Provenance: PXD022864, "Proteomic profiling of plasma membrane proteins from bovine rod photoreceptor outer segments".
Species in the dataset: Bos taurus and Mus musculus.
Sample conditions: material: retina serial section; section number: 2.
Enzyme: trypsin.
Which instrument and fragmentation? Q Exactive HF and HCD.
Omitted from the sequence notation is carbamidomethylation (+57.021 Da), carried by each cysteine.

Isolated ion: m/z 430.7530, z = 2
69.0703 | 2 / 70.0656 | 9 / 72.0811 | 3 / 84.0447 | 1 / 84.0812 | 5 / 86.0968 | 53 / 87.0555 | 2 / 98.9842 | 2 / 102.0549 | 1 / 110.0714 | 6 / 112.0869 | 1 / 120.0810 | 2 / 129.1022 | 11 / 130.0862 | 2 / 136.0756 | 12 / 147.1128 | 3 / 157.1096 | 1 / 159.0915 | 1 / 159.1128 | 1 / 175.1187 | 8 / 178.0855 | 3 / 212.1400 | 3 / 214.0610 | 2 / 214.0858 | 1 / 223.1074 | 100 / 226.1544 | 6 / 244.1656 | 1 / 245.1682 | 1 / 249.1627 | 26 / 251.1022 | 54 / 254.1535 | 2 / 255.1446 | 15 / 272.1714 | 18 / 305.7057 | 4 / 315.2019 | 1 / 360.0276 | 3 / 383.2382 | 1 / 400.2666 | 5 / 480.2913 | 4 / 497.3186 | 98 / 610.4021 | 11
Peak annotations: Imm-P at 70.0656, Imm-K-NH3 at 84.0812, Imm-L/I at 86.0968, Imm-R-NH3 at 112.0869, Imm-Y at 136.0756, y1-H2O at 157.1096, y1 at 175.1187, a2 at 223.1074, internal-PK at 226.1544, y4++ at 249.1627, b2 at 251.1022, y2-NH3 at 255.1446, y2 at 272.1714, y5++ at 305.7057, y3-NH3 at 383.2382, y3 at 400.2666, y4-NH3 at 480.2913, y4 at 497.3186, y5 at 610.4021
Candidate peptides:
  SYIPKPR 99%
Mods: none | Chemical formula: C40H65N11O10 | Calculated mass: 859.4916 Da | Error: -0.2 ppm | Cleavages seen: 5 of 6 | Protein: Sodium/potassium/calcium exchanger 1 (Slc24a1, Q91WD8) | Organism: Mus musculus | Residues whose order the peaks leave open: S1-Y2